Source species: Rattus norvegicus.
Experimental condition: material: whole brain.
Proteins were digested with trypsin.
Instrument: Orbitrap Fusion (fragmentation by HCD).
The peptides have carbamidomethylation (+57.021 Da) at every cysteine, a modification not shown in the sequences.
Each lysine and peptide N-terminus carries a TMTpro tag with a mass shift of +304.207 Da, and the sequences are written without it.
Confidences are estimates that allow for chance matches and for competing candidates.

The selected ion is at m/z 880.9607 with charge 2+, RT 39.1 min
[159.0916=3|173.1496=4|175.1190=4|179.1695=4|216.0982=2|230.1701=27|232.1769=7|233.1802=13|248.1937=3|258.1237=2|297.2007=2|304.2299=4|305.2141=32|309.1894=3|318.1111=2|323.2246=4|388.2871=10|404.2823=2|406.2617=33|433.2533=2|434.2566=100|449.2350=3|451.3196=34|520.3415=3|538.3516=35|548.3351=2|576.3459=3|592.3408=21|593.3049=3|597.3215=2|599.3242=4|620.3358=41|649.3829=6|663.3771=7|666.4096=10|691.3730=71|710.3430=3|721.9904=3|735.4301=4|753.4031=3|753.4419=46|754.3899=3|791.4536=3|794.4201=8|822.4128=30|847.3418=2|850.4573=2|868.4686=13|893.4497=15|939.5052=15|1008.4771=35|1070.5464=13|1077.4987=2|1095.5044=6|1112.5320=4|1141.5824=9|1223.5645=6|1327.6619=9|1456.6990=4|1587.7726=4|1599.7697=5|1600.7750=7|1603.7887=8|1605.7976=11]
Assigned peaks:
- y1, 451.3196
- y2, 538.3516
- y3, 666.4096
- y4, 753.4419
- y5, 868.4686
- y6, 939.5052
- y7, 1070.5464
- y8, 1141.5824
- y9, 1327.6619
- b1, 434.2566
- b2, 620.3358
- b3, 691.3730
- b4, 822.4128
- b5, 893.4497
- b6, 1008.4771
- b7, 1095.5044
- b8, 1223.5645
- y2-H2O, 520.3415
- y3-NH3, 649.3829
- y4-H2O, 735.4301
- y5-H2O, 850.4573
- b7-H2O, 1077.4987
- a1, 406.2617
- a2, 592.3408
- a3, 663.3771
- a4, 794.4201
- int(SQ), 216.0982
- int(WA), 258.1237
- int(MAD), 318.1111
- immonium W, 159.0916
- tag ion, 305.2141
Candidate: EWAMADSQSK
P(correct): 99%
Modifications: only the fixed ones | Chemical formula: C64[13C]14H123N15[15N]4O24S | Error: +0.5 ppm | Bonds covered: 9 of 9 | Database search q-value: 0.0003 | Protein match: Amyloid beta precursor like protein 1 (Aplp1, A6J9X4) | Protein positions: 335-344 | Species: Rattus norvegicus | Neutral mass: 1759.907 Da | Residues the ladder does not order: none